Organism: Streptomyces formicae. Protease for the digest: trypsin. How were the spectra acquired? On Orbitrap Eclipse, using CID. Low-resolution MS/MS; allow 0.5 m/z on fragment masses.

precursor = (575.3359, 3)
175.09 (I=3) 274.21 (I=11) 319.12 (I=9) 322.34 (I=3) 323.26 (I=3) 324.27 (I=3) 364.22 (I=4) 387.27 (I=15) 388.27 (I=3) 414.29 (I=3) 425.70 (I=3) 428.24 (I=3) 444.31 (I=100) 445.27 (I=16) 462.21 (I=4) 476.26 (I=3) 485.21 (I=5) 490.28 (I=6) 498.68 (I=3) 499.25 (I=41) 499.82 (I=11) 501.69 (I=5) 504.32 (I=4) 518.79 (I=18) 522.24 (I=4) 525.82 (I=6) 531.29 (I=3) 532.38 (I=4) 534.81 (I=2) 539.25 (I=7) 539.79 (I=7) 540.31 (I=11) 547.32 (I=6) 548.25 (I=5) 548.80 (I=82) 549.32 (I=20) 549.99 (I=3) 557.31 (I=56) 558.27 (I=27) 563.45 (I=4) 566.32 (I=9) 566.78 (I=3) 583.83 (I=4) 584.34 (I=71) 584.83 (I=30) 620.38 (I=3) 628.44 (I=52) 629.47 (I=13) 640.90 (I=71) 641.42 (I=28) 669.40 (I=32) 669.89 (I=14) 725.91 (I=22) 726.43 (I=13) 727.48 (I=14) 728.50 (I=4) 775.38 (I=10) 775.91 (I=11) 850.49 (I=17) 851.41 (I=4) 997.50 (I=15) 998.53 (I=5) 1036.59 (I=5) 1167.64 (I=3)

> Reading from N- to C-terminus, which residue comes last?
R = arginine.

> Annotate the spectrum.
{"y1": 175.09, "y2": 274.21, "y7(2+)": 364.22, "y3": 387.27, "y3+i": 388.27, "y4": 444.31, "y4+i": 445.27, "b6(2+)": 499.25, "b7-H2O(2+)": 539.79, "b7(2+)": 548.80, "y5": 557.31, "y5+i": 558.27, "b8(2+)": 584.34, "b3": 620.38, "y6": 628.44, "y6+i": 629.47, "b9(2+)": 640.90, "b10(2+)": 669.40, "b11(2+)": 725.91, "y7": 727.48, "y7+i": 728.50, "b12(2+)": 775.91, "b5": 850.49, "b5+i": 851.41, "b6": 997.50, "b6+i": 998.53, "b8": 1167.64}

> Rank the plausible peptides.
[TMTpro]-TTLDDFVALGLVR
How sure: confident
Also possible: none close